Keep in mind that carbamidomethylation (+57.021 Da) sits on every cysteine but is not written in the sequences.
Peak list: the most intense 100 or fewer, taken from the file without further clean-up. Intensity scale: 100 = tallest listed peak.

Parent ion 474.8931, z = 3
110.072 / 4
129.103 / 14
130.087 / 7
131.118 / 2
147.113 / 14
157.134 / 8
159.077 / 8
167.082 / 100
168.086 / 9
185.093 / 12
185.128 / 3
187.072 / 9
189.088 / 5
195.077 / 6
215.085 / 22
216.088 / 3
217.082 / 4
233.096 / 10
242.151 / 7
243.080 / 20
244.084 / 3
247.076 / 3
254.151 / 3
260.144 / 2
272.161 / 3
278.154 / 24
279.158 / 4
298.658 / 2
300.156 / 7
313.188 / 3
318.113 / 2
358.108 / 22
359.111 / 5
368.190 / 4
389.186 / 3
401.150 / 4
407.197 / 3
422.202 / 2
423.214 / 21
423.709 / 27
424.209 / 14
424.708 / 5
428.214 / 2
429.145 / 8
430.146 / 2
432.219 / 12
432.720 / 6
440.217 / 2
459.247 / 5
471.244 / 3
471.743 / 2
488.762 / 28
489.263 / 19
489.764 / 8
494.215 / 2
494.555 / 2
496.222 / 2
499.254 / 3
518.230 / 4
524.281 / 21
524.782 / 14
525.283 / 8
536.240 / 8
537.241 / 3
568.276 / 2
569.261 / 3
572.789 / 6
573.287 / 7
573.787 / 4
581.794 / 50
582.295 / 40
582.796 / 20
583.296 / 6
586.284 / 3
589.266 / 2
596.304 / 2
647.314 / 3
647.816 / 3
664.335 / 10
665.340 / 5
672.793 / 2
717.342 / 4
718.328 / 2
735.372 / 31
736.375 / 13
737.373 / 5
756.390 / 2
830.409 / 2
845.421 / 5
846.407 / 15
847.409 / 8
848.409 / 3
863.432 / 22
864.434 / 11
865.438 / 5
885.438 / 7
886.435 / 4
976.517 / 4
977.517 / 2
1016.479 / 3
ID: EMDAIQAKEEMK (0.99)
Calculated mass: 1421.6531 Da
Error: +3.1 ppm
Explained intensity: 74%
Cleavages seen: 11 of 11
Source protein: Calreticulin-3 (CALR3, Q96L12)
Position in protein: 342-353
Protein's organism: Homo sapiens
Neutral mass: 1421.657 Da
Annotated peaks:
y(10)^2 581.794
y(10)^2 13C 582.295
y(6) 735.372
y(8)^2 488.762
y(7)-17^2 423.709
y(2) 278.154
b(3)-18 358.108
y(7) 863.432
y(9)^2 524.281
y(7)-18^2 423.214
y(10)^2 13C2 582.796
b(2)-18 243.080
y(8)^2 13C 489.263
y(7)-17 846.407
y(1)-18 129.103
y(7)-17^2 13C 424.209
y(9)^2 13C 524.782
y(1) 147.113
y(6) 13C 736.375
y(7)^2 432.219
y(7) 13C 864.434
y(5) 664.335
a(2) 233.096
internal-DA 187.072
y(4) 536.240
b(4)-18 429.145
internal-AI-28 157.134
y(7)-17 13C 847.409
internal-DA-28 159.077
y(8)^2 13C2 489.764
y(9)^2 13C2 525.283
internal-IQ 242.151
y(1)-17 130.087
y(10)-18^2 13C 573.287
internal-DAI 300.156
y(7)^2 13C 432.720
y(10)^2 13C3 583.296
y(10)-18^2 572.789
y(6) 13C2 737.373
y(7)-18 845.421
y(7)-17^2 13C2 424.708
b(3)-18 13C 359.111
y(5) 13C 665.340
y(7) 13C2 865.438
y(4)-18 518.230
y(2) 13C 279.158
y(8) 976.517
y(10)-18^2 13C2 573.787
y(6)^2 368.190
y(11)^2 647.314
y(3) 407.197
internal-AIQ 313.188
y(3)-18 389.186
internal-MD 247.076
internal-AI 185.128
b(9) 1016.479
y(11)^2 13C 647.816
y(7)-17 13C2 848.409
b(2)-18 13C 244.084
y(4) 13C 537.241
y(8) 13C 977.517
internal-MDA 318.113
b(4)-18 13C 430.146
y(2)-18 260.144
internal-DAIQ 428.214

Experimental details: The specimen is from Homo sapiens. enzyme=trypsin. Peptides were fragmented with HCD.